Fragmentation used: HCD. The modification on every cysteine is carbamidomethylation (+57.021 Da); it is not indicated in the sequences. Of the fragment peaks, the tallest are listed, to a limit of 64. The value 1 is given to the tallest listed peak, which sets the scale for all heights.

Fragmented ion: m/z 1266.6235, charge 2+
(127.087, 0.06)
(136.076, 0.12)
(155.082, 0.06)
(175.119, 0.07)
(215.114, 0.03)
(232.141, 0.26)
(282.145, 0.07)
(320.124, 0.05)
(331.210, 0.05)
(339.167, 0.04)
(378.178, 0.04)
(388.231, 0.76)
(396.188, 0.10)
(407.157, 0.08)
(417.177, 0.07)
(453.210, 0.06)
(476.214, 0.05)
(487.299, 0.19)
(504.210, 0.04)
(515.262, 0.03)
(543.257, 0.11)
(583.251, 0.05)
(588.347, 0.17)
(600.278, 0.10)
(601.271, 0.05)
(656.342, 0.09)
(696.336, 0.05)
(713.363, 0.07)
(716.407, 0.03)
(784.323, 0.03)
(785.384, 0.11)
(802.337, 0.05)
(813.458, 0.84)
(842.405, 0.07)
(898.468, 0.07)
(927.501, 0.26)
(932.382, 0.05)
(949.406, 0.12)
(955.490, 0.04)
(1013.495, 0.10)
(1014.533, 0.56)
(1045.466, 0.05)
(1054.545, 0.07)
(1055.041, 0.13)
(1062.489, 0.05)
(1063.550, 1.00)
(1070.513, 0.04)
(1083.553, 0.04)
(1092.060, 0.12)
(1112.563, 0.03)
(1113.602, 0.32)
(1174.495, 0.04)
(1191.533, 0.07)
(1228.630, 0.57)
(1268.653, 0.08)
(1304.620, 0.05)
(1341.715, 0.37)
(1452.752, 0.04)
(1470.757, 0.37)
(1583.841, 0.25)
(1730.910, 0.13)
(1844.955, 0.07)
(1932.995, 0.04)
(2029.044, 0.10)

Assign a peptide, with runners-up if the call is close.
#1 DAYGPPSNFLEIDVSNPQTVGVGR (99%)

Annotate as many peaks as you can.
1063.550 y20++ | 813.458 y8+ | 388.231 y4+ | 1228.630 y12+ | 1014.533 y10+ | 1470.757 y14+ | 1341.715 y13+ | 1113.602 y11+ | 232.141 y2+ | 927.501 y9+ | 1583.841 y15+ | 487.299 y5+ | 588.347 y6+ | 1730.910 y16+ | 1055.041 y20-NH3++ | 1092.060 y21++ | 949.406 b9+ | 136.076 Y immonium | 543.257 internal PPSNF | 396.188 internal PPSN | 2029.044 y19+ | 656.342 internal PPSNFL | 407.157 b4+ | 1054.545 y20-H2O++ | 1191.533 b11+ | 282.145 internal PPS | 175.119 y1+ | 1844.955 y17+ | 155.082 internal GP | 127.087 internal GP-CO | 802.337 b8+ | 1062.489 b10+ | 1304.620 b12+ | 583.251 b6-H2O+ | 932.382 b9-NH3+ | 476.214 a5+ | 1045.466 b10-NH3+ | 331.210 y3+ | 1083.553 y21-NH3++ | 504.210 b5+ | 1452.752 y14-H2O+ | 339.167 internal GPPS | 716.407 y7+ | 215.114 y2-NH3+ | 784.323 b8-H2O+

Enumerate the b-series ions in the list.
b4, b5, b8, b9, b10, b11 and b12.

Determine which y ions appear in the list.
y1, y2, y3, y4, y5, y6, y7, y8, y9, y10, y11, y12, y13, y14, y15, y16, y17, y19, y20 and y21.

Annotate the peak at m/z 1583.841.
The peak at m/z 1583.841 is assigned to y15+, which represents the last 15 residues (LEIDVSNPQTVGVGR), charge 1+.

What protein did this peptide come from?
Sorting nexin-3 (SNX3, O60493), residues 20 to 43.